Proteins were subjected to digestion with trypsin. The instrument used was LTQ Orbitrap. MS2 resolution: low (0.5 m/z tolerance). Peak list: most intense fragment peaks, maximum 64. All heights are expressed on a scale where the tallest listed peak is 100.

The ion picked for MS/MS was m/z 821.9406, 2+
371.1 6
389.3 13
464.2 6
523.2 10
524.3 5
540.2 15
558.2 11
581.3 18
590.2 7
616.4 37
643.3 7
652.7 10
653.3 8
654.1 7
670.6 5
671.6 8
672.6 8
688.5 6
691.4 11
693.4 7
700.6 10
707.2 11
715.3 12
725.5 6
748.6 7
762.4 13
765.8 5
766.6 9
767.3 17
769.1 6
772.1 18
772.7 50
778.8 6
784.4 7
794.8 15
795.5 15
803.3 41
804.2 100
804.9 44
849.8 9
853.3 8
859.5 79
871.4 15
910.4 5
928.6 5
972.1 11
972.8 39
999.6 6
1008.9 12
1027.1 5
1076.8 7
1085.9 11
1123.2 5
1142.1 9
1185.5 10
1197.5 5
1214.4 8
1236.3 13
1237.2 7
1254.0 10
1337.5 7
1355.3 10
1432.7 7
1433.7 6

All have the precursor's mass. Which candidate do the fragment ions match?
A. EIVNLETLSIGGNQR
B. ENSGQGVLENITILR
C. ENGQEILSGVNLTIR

Answer: C
Matches among the b and y ions: 2 for A, 3 for B and 16 for C.

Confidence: very strong, 99%
Fragment assignments:
859.5	y_8
772.7	y_7
972.8	y_9
616.4	y_5
767.3	b_7-NH3
540.2	b_5-H2O
871.4	b_8
389.3	y_3
715.3	y_6
1085.9	y_10
691.4	y_13-H2O++
558.2	b_5
700.6	y_13++
853.3	b_8-H2O
653.3	b_6-H2O
643.3	a_6
784.4	b_7
999.6	a_10
928.6	b_9
910.4	b_9-H2O